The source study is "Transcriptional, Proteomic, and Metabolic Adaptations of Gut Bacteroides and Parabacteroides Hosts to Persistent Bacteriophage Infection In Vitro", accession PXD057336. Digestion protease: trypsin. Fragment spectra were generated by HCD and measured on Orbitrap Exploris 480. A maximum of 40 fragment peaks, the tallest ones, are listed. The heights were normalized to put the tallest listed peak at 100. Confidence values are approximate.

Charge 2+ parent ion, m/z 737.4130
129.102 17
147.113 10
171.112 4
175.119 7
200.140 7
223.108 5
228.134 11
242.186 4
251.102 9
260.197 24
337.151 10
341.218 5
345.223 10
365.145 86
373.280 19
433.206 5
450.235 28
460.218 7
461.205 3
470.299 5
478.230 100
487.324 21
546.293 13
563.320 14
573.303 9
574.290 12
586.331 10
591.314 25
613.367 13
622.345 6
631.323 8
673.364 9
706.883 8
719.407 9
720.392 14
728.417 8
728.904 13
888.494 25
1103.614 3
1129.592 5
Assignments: 175.119 -> y1 +R, 345.223 -> y3 +GL, 888.494 -> y8, 1103.614 -> y10 +SK, 673.364 -> y13²⁺ +GAN, 586.331 -> b6, 1129.592 -> b11, 728.904 -> parent-NH3²⁺
Possible peptides:
1. KGANSKPFAIDGLR, probability 0.90
Mods: none
Mass error: +1.0 ppm
Bonds covered: 5 of 13
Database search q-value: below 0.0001
Protein's organism: Bacteroides intestinalis
Precursor neutral mass: 1472.811 Da
Stretches of unproven order: G2-N4, S5-K6, P7-D11, G12-L13